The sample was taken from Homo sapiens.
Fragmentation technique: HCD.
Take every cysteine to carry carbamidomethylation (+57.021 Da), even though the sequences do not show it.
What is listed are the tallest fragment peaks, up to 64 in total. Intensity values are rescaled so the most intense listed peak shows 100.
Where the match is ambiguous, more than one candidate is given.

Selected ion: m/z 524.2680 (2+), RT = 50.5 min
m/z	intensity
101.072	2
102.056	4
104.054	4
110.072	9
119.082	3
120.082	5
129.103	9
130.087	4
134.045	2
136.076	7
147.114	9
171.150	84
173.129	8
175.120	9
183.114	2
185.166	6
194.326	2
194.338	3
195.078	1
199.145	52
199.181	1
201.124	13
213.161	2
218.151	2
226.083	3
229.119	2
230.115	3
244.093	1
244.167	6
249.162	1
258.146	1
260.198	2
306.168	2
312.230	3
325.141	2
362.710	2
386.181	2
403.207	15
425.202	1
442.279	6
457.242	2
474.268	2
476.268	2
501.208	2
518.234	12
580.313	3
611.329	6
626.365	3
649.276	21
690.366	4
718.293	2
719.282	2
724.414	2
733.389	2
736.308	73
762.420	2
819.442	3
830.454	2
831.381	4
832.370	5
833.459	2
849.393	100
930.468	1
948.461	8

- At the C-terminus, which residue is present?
  Arginine, i.e. R.

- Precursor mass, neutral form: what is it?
  Using (m/z − 1.00728) × 2, the mass is 1046.521 Da.

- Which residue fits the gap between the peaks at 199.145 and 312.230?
  The two peaks differ by 113.085; this matches leucine or isoleucine (L/I), residue mass 113.084.

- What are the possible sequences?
  VVLSMDNNR
Match probability: 99%

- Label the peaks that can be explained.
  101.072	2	unassigned
102.056	4	unassigned
104.054	4	M immonium
110.072	9	unassigned
119.082	3	unassigned
120.082	5	unassigned
129.103	9	unassigned
130.087	4	unassigned
134.045	2	unassigned
136.076	7	unassigned
147.114	9	unassigned
171.150	84	a_2
173.129	8	int. LS-CO
175.120	9	y_1
183.114	2	int. LS-H2O
185.166	6	int. VL-CO
194.326	2	unassigned
194.338	3	unassigned
195.078	1	unassigned
199.145	52	b_2
199.181	1	unassigned
201.124	13	int. LS
213.161	2	int. VL
218.151	2	unassigned
226.083	3	unassigned
229.119	2	unassigned
230.115	3	unassigned
244.093	1	unassigned
244.167	6	unassigned
249.162	1	unassigned
258.146	1	unassigned
260.198	2	unassigned
306.168	2	unassigned
312.230	3	b_3
325.141	2	y_5^2
362.710	2	unassigned
386.181	2	y_3-NH3
403.207	15	y_3
425.202	1	y_7^2
442.279	6	unassigned
457.242	2	unassigned
474.268	2	unassigned
476.268	2	unassigned
501.208	2	y_4-NH3
518.234	12	y_4
580.313	3	unassigned
611.329	6	unassigned
626.365	3	unassigned
649.276	21	y_5
690.366	4	unassigned
718.293	2	y_6-H2O
719.282	2	y_6-NH3
724.414	2	unassigned
733.389	2	unassigned
736.308	73	y_6
762.420	2	unassigned
819.442	3	unassigned
830.454	2	unassigned
831.381	4	y_7-H2O
832.370	5	y_7-NH3
833.459	2	unassigned
849.393	100	y_7
930.468	1	unassigned
948.461	8	y_8